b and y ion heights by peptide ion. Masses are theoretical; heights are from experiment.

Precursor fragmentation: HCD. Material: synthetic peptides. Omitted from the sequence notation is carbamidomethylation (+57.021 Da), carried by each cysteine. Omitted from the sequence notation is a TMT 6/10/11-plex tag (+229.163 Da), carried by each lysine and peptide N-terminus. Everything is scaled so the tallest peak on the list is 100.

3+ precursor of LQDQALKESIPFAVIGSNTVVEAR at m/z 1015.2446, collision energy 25
175.119 2 y1
246.156 6 y2
343.254 4 b1
586.340 9 b3
628.392 4 b7 2+
692.914 7 b8 2+
730.399 9 y14 2+
736.430 11 b9 2+
792.972 100 b10 2+
841.498 2 b11 2+
875.458 4 y8
915.032 7 b12 2+
932.480 15 y9
950.551 11 b13 2+
1000.085 17 b14 2+
1045.564 11 y10
1056.627 20 b15 2+
1085.138 6 b16 2+
1128.654 2 b17 2+
1144.632 6 y11
1215.669 4 y12
1229.697 13 y21 2+
1285.733 2 b20 2+
1335.268 2 b21 2+
1351.240 4 y23 2+
1399.789 6 b22 2+
1459.790 37 y14
1584.936 4 b10

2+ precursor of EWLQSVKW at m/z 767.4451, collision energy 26
359.213 50 b1
545.292 29 b2
562.355 29 y2
658.376 34 b3
661.423 13 y3
665.400 100 b7 2+
748.456 36 y4
786.435 28 b4
873.467 22 b5
876.514 39 y5
972.535 26 b6
989.598 28 y6
1175.677 39 y7

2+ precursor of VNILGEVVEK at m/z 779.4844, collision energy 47
329.239 47 b1
376.276 28 y1
443.282 100 b2
505.318 17 y2
556.366 29 b3
604.387 13 y3
669.450 14 b4
703.455 5 y4
726.471 15 b5
832.498 1 y5
855.514 20 b6
889.519 5 y6
954.582 4 b7
1002.603 3 y7